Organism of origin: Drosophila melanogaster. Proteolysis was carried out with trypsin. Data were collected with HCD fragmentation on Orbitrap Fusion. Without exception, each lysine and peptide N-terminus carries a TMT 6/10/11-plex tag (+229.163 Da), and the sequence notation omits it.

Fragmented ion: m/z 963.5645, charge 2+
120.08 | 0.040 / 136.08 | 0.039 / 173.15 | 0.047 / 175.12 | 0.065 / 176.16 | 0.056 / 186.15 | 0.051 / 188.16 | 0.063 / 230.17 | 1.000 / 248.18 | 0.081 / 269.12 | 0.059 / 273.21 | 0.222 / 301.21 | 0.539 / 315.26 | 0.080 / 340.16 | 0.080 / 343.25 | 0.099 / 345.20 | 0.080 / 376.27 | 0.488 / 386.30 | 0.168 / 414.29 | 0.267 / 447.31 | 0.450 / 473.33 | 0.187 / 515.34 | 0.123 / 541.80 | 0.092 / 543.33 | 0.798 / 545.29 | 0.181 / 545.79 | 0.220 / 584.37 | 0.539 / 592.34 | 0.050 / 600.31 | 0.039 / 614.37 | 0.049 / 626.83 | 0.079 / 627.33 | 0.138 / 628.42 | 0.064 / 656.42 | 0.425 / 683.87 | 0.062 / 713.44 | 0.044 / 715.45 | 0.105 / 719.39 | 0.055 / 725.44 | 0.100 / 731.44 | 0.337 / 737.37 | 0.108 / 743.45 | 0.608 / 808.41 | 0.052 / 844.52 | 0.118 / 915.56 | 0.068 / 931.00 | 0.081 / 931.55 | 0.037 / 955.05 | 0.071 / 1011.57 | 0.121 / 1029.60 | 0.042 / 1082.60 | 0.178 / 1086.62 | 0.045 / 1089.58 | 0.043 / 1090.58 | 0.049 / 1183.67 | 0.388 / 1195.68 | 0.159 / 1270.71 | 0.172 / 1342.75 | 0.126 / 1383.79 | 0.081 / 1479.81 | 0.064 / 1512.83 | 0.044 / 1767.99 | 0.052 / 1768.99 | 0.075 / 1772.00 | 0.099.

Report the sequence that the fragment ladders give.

Precursor m/z 963.5645, charge 2+, neutral mass 1925.114 Da.

From a start of water plus a proton (19.018), the y ions read from the C-terminal end:
y1 376.27: +357.25 = K(+229.16)
y2 447.31: +71.04 = A
y3 584.37: +137.06 = H
y4 731.44: +147.07 = F
y5 844.52: +113.08 = L/I
y6 915.56: +71.04 = A
y7 1029.60: +114.04 = N
y8 1086.62: +57.02 = G
y9 1183.67: +97.05 = P
y10 1270.71: +87.04 = S
y11 1383.79: +113.08 = L/I
y12 1512.83: +129.04 = E
The last y ion falls 413.29 short of MH+, which corresponds to maybe A + L/I, after taking off the terminal +229.16; order not shown

b series (read from the N-terminus; start 1.007, a proton):
b1 301.21: +300.20 = A with the terminal +229.16
b2 414.29: +113.08 = L/I
b3 543.33: +129.04 = E
b4 656.42: +113.09 = L/I
b5 743.45: +87.03 = S
b 1011.57: +268.12 = a stretch that the mass alone does not identify
b 1082.60: +71.03 = A
b 1195.68: +113.08 = L/I
b 1342.75: +147.07 = F
b 1479.81: +137.06 = H
From the final b ion to the whole peptide (MH+ minus water): 428.30 = maybe A + K(+229.16); order not shown

The matched peptide reads AIELSPGNALFHAK and has a calculated mass of 1925.114 Da. Caveat: nothing in these steps tells L from I.

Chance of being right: 0.99
Annotated peaks: immonium F at 120.08 | whole tag at 230.17 | PGN internal at 269.12 | a1 at 273.21 | b1 at 301.21 | PGNA internal at 340.16 | y1 at 376.27 | a2 at 386.30 | b2 at 414.29 | y2 at 447.31 | a3 at 515.34 | b3 at 543.33 | y3 at 584.37 | y9++ at 592.34 | PGNALF internal at 600.31 | a4 at 628.42 | b4 at 656.42 | a5 at 715.45 | b5-H2O at 725.44 | y4 at 731.44 | b5 at 743.45 | y5 at 844.52 | y6 at 915.56 | precursor-NH3++ at 955.05 | b8 at 1011.57 | y7 at 1029.60 | b9 at 1082.60 | y8 at 1086.62 | y9 at 1183.67 | b10 at 1195.68 | y10 at 1270.71 | b11 at 1342.75 | y11 at 1383.79 | b12 at 1479.81 | y12 at 1512.83